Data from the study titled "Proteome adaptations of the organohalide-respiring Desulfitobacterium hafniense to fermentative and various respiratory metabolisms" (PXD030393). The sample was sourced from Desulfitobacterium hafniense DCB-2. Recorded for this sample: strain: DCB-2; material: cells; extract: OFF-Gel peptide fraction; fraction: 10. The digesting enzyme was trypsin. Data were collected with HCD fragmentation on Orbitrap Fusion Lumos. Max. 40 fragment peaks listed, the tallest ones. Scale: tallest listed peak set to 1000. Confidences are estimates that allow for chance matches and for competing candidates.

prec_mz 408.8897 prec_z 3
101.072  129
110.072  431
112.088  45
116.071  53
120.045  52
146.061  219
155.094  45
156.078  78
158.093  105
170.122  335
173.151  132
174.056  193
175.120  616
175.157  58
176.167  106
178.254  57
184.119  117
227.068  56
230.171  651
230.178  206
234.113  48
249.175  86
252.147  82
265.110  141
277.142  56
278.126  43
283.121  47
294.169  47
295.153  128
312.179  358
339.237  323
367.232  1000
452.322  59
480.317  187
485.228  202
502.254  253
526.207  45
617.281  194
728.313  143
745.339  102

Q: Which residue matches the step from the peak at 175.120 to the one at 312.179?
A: For a gap of 137.059, the match is histidine (H), with residue mass 137.059.

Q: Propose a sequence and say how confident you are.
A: [TMT6plex]-HLQDW[Trp->Kynurenin]HR 0.90

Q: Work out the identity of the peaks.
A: immonium Q 101.072, immonium H 110.072, immonium R-NH3 112.088, y1-NH3+ 158.093, y1+ 175.120, b1++ 184.119, whole tag 230.171, y2-H2O+ 294.169, y2-NH3+ 295.153, y2+ 312.179, a1+ 339.237, b1+ 367.232, a2+ 452.322, b2+ 480.317, y3-NH3+ 485.228, y3+ 502.254, y4+ 617.281, y5-NH3+ 728.313, y5+ 745.339

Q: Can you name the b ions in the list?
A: b1 and b2.

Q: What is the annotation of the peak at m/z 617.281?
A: m/z: 617.281 | Ion: y4+ | Description: the last 4 residues (DWHR), charge 1+

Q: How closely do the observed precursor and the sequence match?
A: Compared with the calculated m/z (408.8860), the error amounts to +9.0 ppm.